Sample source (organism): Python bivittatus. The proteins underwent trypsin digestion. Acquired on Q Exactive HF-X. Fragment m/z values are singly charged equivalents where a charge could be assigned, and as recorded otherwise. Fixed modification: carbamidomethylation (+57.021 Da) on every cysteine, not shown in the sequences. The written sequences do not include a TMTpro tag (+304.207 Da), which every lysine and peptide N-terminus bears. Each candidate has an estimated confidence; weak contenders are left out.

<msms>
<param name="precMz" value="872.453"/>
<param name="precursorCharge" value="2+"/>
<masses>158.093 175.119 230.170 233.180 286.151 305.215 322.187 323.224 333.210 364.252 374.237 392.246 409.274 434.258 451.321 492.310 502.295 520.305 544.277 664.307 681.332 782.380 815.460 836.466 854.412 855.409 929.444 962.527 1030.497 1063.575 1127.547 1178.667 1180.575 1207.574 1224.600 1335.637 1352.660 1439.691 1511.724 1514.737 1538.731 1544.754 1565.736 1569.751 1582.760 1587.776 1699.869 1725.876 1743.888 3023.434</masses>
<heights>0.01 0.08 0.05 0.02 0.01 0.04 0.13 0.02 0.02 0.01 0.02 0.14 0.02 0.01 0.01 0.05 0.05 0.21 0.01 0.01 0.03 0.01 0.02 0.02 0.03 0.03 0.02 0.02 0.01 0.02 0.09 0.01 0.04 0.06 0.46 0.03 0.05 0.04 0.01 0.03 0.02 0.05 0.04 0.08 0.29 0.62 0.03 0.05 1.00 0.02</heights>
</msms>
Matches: unassigned
Observed mass: 1742.891 Da